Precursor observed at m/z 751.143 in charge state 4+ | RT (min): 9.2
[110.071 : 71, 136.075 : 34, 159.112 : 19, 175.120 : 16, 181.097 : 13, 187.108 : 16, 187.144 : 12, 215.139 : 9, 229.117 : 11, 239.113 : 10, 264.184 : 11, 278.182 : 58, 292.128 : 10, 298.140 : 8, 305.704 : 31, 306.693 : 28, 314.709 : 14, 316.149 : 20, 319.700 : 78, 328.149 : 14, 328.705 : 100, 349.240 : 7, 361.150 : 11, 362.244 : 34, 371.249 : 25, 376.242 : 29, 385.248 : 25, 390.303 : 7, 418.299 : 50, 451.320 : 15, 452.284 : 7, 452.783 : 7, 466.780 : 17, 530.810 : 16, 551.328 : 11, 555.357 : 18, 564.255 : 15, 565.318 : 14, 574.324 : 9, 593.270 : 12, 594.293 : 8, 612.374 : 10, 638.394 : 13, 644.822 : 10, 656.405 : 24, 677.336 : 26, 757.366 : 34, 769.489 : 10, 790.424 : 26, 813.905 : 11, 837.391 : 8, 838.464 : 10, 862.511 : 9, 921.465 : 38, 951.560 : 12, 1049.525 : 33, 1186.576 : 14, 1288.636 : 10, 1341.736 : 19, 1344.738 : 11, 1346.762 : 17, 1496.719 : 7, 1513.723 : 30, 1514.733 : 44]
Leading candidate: [TMTpro]-LHTIYQSVELPETHQMLLQTC[Carbamidomethyl]R
Assignment confidence: secure, 99%
Lower-ranked matches: none in contention
Chemical formula: C125[13C]7H214N34[15N]2O39S2
Cleavages seen: 16 of 21
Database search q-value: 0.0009
Protein match: Short-chain specific acyl-CoA dehydrogenase, mitochondrial (ACADS, P16219)
Location: 25-46
Organism: Homo sapiens
Cleavage: one end was not made by the enzyme
Residues whose order the peaks leave open: V8-E9, P11-T13, Q19-C21
Matched peaks:
110.07: imm(H)
136.08: imm(Y)
159.11: int SV-CO
175.12: y1
187.11: int SV
187.14: int TI-CO
215.14: int TI
229.12: int VE
239.11: int HT
278.18: b2 2+
292.13: int YQ
298.14: int SVE-H2O
316.15: int SVE
319.70: b3-H2O 2+
328.15: int PET
328.71: b3 2+
376.24: b4-H2O 2+
385.25: b4 2+
390.30: a1
418.30: b1
466.78: b5 2+
530.81: b6 2+
555.36: b2
564.26: y4
565.32: b7-H2O 2+
574.32: b7 2+
593.27: int PETHQ
638.39: b3-H2O
656.41: b3
677.34: y5
757.37: y12 2+
769.49: b4
790.42: y6
813.91: y13 2+
921.47: y7
1049.53: y8
1186.58: y9
1513.72: y12
1514.73: y12 isotope

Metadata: Material from Homo sapiens was analysed. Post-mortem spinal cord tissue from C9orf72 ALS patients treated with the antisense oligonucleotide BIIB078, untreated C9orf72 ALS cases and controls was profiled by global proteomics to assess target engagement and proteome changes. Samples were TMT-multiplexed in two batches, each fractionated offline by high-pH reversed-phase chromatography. The digest was prepared with trypsin. Tandem mass spectra were obtained on Orbitrap Astral by means of HCD fragmentation.